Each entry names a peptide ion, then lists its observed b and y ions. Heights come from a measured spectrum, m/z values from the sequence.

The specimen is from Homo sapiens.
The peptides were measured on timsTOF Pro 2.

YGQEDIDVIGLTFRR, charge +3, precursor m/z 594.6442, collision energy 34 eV
375.22(422) y6^2
478.19(320) b4
478.29(276) y3
481.30(776) y8^2
538.81(742) y9^2
595.36(509) y10^2
652.87(674) y11^2
706.30(242) b6
717.39(999) y12^2
749.44(184) y6
781.42(475) y13^2
809.93(446) y14^2
1433.77(247) y12

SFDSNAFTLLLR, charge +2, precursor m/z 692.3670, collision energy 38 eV
288.20(679) y2
350.13(619) b3
401.29(340) y3
437.17(714) b4
514.37(666) y4
551.21(211) b5
615.42(720) y5
622.25(231) b6
762.49(734) y6
769.32(340) b7
833.52(945) y7
870.36(197) b8
947.57(462) y8
1034.60(462) y9
1149.63(999) y10

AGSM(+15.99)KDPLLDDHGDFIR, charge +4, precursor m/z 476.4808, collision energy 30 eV
303.63(983) b6^2
363.13(331) b4
372.69(518) y6^2
430.21(539) y7^2
435.27(337) y3
487.72(999) y8^2
491.23(353) b5
544.26(438) y9^2
550.30(347) y4
600.80(465) y10^2
606.26(48) b6
607.32(363) y5
649.33(539) y11^2
703.31(481) b7
706.84(347) y12^2
744.38(272) y6
844.41(427) y14^2
859.41(401) y7
974.43(48) y8
1087.52(267) y9

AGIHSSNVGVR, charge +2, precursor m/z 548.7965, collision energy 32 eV
544.32(964) y5
631.35(403) y6
718.38(999) y7
855.44(500) y8
968.53(526) y9

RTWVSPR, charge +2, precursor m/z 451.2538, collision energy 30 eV
359.20(784) y3
458.27(907) y4
543.30(738) b4
630.34(569) b5
644.35(692) y5
727.39(999) b6
745.40(692) y6

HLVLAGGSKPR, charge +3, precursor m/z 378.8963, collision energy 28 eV
251.15(973) b2
272.17(960) y2
350.22(895) b3
400.27(324) y3
463.30(999) b4
487.30(791) y4
544.32(947) y5
601.34(675) y6
648.38(558) b7
672.38(804) y7